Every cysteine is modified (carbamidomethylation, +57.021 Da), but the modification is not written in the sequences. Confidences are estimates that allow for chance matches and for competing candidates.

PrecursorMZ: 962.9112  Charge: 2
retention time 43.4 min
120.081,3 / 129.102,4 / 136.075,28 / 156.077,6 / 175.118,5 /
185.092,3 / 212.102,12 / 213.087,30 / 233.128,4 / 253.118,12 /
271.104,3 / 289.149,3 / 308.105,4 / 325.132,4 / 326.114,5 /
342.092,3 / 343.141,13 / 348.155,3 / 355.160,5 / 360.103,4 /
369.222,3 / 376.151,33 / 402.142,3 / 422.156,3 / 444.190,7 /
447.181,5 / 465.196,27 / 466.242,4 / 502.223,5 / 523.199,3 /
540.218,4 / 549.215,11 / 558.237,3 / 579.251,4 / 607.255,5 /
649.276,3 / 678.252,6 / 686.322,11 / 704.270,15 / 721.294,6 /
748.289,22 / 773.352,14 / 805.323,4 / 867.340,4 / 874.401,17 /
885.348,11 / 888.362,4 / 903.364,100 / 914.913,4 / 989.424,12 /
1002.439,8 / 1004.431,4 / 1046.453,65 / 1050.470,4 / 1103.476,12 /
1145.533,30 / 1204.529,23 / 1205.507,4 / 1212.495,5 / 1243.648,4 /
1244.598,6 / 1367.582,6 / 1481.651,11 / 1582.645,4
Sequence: NPMTNYTTVPQEFMDH
Confidence: firm
Other candidates: none found
PTMs: none | Formula: C83H121N21O28S2 | Matched intensity: 46% | Cleavages seen: 13 of 15 | Protein: Sulfotransferase 1A1 (SULT1A1, P50225) | Protein positions: 235-250 | Taxon: Homo sapiens | Measured neutral mass: 1923.808 Da
Annotation: imm. F at 120.08 | imm. Y at 136.08 | y(1)+ at 156.08 | b(2)+ at 212.10 | y(2)+ at 271.10 | b(3)-H2O+ at 325.13 | b(3)-NH3+ at 326.11 | b(3)+ at 343.14 | int. PQE at 355.16 | y(3)+ at 402.14 | b(4)+ at 444.19 | b(5)-H2O+ at 540.22 | y(4)+ at 549.22 | b(5)+ at 558.24 | int. PMTNY at 607.26 | y(5)+ at 678.25 | b(6)-NH3+ at 704.27 | b(6)+ at 721.29 | b(7)-NH3+ at 805.32 | y(7)-H2O+ at 885.35 | y(7)+ at 903.36 | y(8)+ at 1002.44 | b(9)-H2O+ at 1004.43 | y(9)+ at 1103.48 | y(10)+ at 1204.53 | y(11)+ at 1367.58 | y(12)+ at 1481.65

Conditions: The specimen is from Homo sapiens. The data were collected using HCD fragmentation.